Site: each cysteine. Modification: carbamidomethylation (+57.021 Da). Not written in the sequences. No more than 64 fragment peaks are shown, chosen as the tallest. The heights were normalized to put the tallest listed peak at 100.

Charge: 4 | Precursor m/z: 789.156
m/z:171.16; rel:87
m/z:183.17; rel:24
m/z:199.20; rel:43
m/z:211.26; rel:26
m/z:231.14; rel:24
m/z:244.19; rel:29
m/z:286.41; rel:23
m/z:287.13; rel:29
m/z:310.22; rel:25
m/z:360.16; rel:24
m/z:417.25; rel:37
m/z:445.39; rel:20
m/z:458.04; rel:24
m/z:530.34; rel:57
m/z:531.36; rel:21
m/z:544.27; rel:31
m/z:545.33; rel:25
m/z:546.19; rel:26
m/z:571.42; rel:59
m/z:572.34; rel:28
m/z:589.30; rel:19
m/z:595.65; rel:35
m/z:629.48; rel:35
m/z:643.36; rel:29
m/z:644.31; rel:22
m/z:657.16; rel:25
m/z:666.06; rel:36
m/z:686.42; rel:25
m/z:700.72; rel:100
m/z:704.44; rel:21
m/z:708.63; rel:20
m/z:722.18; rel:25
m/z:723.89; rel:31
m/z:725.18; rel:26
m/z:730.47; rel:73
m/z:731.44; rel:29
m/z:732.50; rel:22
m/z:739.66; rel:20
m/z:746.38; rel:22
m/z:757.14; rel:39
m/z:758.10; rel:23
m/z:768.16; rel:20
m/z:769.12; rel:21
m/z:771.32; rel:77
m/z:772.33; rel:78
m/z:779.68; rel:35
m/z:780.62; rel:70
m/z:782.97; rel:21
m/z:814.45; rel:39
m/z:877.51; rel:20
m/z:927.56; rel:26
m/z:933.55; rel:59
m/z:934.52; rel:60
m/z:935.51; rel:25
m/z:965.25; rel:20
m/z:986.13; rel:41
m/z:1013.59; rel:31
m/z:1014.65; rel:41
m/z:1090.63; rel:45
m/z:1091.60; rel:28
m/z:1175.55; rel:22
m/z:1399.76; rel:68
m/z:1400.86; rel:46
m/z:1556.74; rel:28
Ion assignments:
571.42: y5+
686.42: y6+ +D
814.45: y7+ +Q
927.56: y8+ +I
1090.63: y9+ +Y
595.65: y10++ +V
757.14: y13++ +IPL
739.66: y19+++
986.13: y25+++
199.20: b2+ +VV
643.36: b11++
171.16: a2+
286.41: y5++ or b3+
700.72: y12++ or b12++
1399.76: y12+ or b12+
572.34: y5+ isotope
1091.60: y9+ isotope
Match: VVSM(ox)DENFHPLNELIPLVYIQDPKGNR (prob. 98%)
Formula: C141H221N37O43S; Cleavages seen: 10 of 26; Order taken from the database: S3-F8, H9-L11, N12-L14, I15-L17, P23-R27

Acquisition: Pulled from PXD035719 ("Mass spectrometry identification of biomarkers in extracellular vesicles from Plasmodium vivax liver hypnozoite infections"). The sample: material: plasma extracellular vesicles. Protease for the digest: trypsin. Instrument: Orbitrap Fusion Lumos, HCD. Expect fragment mass errors of up to 0.5 m/z.